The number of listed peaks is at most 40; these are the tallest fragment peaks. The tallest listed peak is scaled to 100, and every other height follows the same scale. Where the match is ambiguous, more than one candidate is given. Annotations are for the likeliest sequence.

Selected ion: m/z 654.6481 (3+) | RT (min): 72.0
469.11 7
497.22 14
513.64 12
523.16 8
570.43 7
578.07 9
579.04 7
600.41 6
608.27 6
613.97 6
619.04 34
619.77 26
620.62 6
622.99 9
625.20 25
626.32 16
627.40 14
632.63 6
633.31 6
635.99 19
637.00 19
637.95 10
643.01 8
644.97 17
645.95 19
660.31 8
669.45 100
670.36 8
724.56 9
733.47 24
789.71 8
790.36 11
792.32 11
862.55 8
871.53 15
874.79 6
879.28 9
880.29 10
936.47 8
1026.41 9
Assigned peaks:
578.07	y5
792.32	y7 +DV
879.28	y8 +S
1026.41	y9 +F
513.64	y9++
570.43	y10++ +I
669.45	y12++ +PT
733.47	y13++ +Q
790.36	y14++ +I
871.53	y15++ +Y
497.22	b4
625.20	b5 +Q
936.47	b8 +PTI
862.55	y15-H2O++
608.27	b5-NH3
Peptide matches:
- GYYIQPTIFSDVQDGMK | high, 99%
Modified residues: none | Elemental formula: C89H132N20O28S | Precursor error: -0.8 ppm | Share of listed intensity explained: 48% | Backbone bonds with an ion: 9 of 16 | Precursor neutral mass: 1960.922 Da

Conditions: enzyme=trypsin. Fragmentation: CID. Low-resolution MS/MS; allow 0.5 m/z on fragment masses.